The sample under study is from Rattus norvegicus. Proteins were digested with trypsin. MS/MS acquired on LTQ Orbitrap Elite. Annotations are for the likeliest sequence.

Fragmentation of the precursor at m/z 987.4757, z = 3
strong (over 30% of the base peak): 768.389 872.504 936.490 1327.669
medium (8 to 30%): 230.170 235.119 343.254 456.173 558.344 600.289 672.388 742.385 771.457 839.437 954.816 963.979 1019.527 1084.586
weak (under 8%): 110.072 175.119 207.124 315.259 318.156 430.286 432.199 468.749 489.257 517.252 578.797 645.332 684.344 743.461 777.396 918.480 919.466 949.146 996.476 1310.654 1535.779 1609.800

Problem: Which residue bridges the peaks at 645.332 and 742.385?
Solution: A difference of 97.053 is observed; it matches proline (P), residue mass 97.053.

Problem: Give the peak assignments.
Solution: 175.119 [y1 +R]; 645.332 [y7]; 742.385 [y8 +P]; 839.437 [y9 +P]; 936.490 [y10 +P]; 468.749 [y10^2]; 343.254 [b1 +(tmt)-I]; 430.286 [b2 +S]; 558.344 [b3 +Q]; 672.388 [b4 +N]; 771.457 [b5 +V]; 872.504 [b6 +T]; 1084.586 [b8 +PD]; 1327.669 [b10 +QD]; 1609.800 [b14]; 918.480 [y10-H2O]; 919.466 [y10-NH3]; 1019.527 [y11-H3PO4]; 578.797 [y12-H3PO4^2]; 684.344 [y15-H3PO4^2]; 768.389 [y17-H3PO4^2]; 1310.654 [b10-NH3]; 963.979 [b17-H3PO4^2]; 315.259 [a1]; 743.461 [a5]; 954.816 [precursor-H3PO4^3]; 207.124 [internal-PH-CO]; 235.119 [internal-PH]; 456.173 [internal-PDQD]; 517.252 [internal-PAGGPH]; 110.072 [imm(H)]; 230.170 [intact tag]

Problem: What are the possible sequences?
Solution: (tmt)-ISQNVTPDQDPAGGPHT(ph)PPPPGTAGSR, 0.99

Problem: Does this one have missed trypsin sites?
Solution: Missed sites: 0.

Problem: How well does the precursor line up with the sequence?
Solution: Theoretical m/z = 987.4749, thus error = +0.8 ppm.